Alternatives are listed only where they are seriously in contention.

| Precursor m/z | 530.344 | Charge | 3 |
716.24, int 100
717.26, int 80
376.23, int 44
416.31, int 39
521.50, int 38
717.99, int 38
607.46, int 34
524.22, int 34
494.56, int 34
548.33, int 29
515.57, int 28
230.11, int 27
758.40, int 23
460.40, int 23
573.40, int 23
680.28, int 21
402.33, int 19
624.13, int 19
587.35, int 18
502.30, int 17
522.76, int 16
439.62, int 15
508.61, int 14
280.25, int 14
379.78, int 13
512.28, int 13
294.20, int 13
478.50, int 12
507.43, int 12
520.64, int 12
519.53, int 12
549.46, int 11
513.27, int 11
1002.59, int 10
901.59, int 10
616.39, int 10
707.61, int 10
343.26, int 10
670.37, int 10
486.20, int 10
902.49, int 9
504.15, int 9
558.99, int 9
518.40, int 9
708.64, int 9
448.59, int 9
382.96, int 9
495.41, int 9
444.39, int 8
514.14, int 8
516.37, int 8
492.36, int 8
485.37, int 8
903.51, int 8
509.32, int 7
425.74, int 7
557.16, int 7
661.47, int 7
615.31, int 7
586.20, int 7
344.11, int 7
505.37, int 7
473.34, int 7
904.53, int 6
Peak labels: y1 +K[+229.1629] = 376.23 | y3 +GD = 548.33 | y4 +I = 661.47 | y5 +P = 758.40 | y5^2 = 379.78 | y7 +PF = 1002.59 | b1 +[+229.1629]-K[+229.1629] = 587.35 | b1^2 = 294.20 | b3^2 +PF = 416.31 | b5^2 +PI = 521.50 | b7^2 +GD = 607.46 | y2-H2O = 473.34 | precursor-H2O^3 = 524.22 | y3 isotope = 549.46
Proposed peptide: [+229.1629]-K[+229.1629]PFPIGDK[+229.1629], probability 0.99
Modified residues: a TMT 6/10/11-plex tag on the N-terminus, a TMT 6/10/11-plex tag on K1 and a TMT 6/10/11-plex tag on K8 | Chemical formula: C67[13C]12H128N13[15N]3O17 | Monoisotopic mass: 1587.9957 Da | Explained intensity: 29% | Backbone bonds with an ion: 5 of 7 | Species: Homo sapiens | Neutral mass: 1588.010 Da

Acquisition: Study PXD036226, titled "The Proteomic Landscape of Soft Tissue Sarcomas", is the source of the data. This sample is of Homo sapiens origin. Sample conditions: material: formalin-fixed paraffin-embedded tumour tissue; clinical group: soft tissue sarcoma; mixed: 10 sarcoma patient samples plus pooled reference; fraction: high-pH fraction 04. Protease for the digest: trypsin. Setup: Orbitrap Fusion Lumos, CID. Fragment tolerance: 0.5 m/z.